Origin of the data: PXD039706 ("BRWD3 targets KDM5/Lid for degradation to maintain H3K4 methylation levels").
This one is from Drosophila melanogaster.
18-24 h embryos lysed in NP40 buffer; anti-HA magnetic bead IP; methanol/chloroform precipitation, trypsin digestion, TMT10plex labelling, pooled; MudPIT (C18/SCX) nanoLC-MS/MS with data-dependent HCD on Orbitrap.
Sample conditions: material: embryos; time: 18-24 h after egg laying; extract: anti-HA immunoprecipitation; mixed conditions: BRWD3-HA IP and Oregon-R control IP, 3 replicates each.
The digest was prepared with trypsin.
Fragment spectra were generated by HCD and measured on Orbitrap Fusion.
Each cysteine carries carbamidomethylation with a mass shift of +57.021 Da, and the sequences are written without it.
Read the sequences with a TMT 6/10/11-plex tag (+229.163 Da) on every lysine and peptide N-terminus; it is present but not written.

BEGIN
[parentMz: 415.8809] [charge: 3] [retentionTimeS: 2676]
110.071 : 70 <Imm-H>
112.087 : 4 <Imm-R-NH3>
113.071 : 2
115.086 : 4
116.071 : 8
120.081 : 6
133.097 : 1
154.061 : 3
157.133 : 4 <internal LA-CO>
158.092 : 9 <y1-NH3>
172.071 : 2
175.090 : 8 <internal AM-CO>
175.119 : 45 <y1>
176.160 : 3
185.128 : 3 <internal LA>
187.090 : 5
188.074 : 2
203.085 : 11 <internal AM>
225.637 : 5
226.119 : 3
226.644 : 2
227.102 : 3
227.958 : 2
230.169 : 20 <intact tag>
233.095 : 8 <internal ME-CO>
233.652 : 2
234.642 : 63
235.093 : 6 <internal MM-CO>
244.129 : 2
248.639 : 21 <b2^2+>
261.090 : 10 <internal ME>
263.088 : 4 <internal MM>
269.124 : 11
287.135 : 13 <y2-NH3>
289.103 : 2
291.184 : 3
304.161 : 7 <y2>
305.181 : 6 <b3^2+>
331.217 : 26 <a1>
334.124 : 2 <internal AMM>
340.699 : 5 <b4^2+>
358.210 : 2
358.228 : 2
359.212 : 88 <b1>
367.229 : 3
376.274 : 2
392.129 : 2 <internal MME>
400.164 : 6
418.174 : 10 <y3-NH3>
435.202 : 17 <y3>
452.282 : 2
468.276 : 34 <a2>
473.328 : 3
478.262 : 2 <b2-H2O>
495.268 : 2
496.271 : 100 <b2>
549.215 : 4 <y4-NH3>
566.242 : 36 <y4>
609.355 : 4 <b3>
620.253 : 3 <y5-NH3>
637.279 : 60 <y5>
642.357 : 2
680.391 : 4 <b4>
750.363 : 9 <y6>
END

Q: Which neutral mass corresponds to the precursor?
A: 1244.621 Da [(m/z − 1.00728) × 3].

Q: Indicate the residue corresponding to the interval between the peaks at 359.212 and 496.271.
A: Gap: 137.059 | Match: histidine (H) | Residue mass: 137.059

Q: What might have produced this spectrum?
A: EHLAMMER
Certainty: very high, 99%
Other possibilities: none found

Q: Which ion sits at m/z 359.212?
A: The peak at m/z 359.212 belongs to b1, i.e. the first residue (E), charge 1+.

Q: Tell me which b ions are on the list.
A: b1, b2, b3 and b4.

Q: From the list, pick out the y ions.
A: y1, y2, y3, y4, y5 and y6.

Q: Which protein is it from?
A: Serine/threonine-protein kinase Doa (Doa, P49762), residues 703 to 710 (shared; other genes: 2).